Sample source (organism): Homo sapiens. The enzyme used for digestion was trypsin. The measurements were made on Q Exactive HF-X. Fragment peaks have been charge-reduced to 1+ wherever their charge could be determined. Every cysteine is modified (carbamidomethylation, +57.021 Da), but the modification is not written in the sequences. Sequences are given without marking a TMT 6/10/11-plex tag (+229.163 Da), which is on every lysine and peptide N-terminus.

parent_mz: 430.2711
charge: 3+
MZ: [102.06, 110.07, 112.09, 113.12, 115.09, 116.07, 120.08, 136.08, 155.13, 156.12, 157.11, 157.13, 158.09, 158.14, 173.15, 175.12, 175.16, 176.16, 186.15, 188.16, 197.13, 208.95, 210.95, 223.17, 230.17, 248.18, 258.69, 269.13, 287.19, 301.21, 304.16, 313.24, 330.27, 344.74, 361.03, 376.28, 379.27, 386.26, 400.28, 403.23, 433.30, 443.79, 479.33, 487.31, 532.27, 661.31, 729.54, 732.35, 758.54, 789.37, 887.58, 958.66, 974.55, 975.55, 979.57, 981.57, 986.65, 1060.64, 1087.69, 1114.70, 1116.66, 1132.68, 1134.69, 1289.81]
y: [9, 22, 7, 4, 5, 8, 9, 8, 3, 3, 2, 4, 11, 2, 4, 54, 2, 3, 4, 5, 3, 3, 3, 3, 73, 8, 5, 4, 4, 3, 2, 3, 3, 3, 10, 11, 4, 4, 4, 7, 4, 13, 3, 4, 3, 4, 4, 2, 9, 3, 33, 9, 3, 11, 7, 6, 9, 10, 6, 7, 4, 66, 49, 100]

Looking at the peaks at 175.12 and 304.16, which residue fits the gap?
Taking the difference yields 129.04, in agreement with glutamate (E), residue mass 129.04.

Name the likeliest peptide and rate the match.
#1 GLKEVER 99%

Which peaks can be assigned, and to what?
Imm-E = 102.06; Imm-R-NH3 = 112.09; y1-H2O = 157.11; y1-NH3 = 158.09; y1 = 175.12; intact tag = 230.17; b1 = 287.19; y2 = 304.16; b3^2 = 379.27; b2 = 400.28; y3 = 403.23; b4^2 = 443.79; y4 = 532.27; a3 = 729.54; b6 = 1114.70

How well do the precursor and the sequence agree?
The deviation from the calculated m/z of 430.2712 is -0.1 ppm.

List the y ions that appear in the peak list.
y1, y2, y3 and y4.

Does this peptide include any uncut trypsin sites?
1 (after K3).